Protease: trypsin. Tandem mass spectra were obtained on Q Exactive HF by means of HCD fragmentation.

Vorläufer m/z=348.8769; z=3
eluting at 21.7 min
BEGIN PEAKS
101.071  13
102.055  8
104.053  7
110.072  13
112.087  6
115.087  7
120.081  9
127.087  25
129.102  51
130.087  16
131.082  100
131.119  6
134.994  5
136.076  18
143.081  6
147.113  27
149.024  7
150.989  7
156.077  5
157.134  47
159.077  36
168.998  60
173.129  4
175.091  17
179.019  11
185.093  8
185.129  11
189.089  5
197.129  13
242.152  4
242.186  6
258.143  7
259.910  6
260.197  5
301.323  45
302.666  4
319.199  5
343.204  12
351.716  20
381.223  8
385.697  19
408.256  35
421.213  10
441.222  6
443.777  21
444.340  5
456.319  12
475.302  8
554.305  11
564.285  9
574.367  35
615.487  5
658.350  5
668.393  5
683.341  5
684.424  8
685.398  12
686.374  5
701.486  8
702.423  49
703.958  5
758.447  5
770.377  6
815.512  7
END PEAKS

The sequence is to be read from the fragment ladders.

The uncharged mass of the precursor at m/z 348.8769 (3+) is 1043.609 Da.

From a start of water plus a proton (19.018), the y ions read from the C-terminal end:
y1 147.113: +128.095 = K
y3 319.199: +172.086 = a gap that may be A + T (this step gives no order)
y4 475.302: +156.103 = R
y5 574.367: +99.065 = V
y6 702.423: +128.056 = Q
y7 815.512: +113.089 = L/I
Step from the final y ion to the whole peptide (MH+): 229.10 = a gap that may be Q + T (this step gives no order)

b ladder (N-terminus first), start = proton (1.007):
b2 159.077: +158.070 = a gap that may be A + S, or G + T (this step gives no order)
b4 343.204: +184.127 = a gap that may be A + L/I (this step gives no order)

The complement of y 815.512 lies 71.03 from b 159.077: A

Together the steps give [158.070]ALQVR[172.086]K, with each open stretch written as its mass. Any L could be I.

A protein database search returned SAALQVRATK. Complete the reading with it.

- SA: calculated 158.069, observed 158.070
- AT: calculated 172.085, observed 172.086
Whole peptide: calculated 1043.609 Da, measured 1043.609.

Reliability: very high, 99%
Labelled peaks: a2 = 131.082; y1-H2O = 129.102; y6 = 702.423; internal AL-CO = 157.134; b2 = 159.077; y7++ = 408.256; y5 = 574.367; y1 = 147.113; y8++ = 443.777; y6++ = 351.716; y1-NH3 = 130.087; Imm-Q = 101.071; y6-NH3 = 685.398; b4 = 343.204; internal AL = 185.129; y4 = 475.302; y6-H2O = 684.424; y7 = 815.512; internal AA-CO = 115.087; Imm-R-NH3 = 112.087; internal AA = 143.081; y3 = 319.199; internal LQ = 242.152